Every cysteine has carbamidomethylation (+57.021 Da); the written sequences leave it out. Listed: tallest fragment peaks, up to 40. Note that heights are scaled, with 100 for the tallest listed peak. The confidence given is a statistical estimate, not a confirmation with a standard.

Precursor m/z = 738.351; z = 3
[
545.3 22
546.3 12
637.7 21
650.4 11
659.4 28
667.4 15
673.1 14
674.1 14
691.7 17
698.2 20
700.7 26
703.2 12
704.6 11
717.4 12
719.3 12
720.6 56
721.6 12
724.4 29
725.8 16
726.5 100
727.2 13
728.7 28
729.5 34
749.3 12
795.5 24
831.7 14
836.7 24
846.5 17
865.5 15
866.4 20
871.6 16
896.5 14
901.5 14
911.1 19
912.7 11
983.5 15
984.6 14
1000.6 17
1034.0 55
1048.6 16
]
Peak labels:
b19++: 1034.0
y13++: 729.5
y6: 724.4
b12++: 659.4
y7: 795.5
b17++: 911.1
b16++: 846.5
b9-H2O: 983.5
y8: 896.5
First choice: QAWQALGDMSQTTAMAEFVK 90%
Modified residues: none; Elemental formula: C96H149N25O31S2; Bonds covered: 7 of 19; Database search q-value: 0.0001; Measured neutral mass: 2212.031 Da; Order taken from the database: Q1-G7, D8-T12, M15-A16, F18-V19

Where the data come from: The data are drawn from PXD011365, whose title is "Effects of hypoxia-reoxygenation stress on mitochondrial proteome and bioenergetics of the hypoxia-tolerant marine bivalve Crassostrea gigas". This one is from Magallana gigas. Sample details: material: gill mitochondria; extract: phosphoprotein-enriched mitochondrial proteins. The peptides result from digestion with trypsin. Fragment tolerance: 0.5 m/z.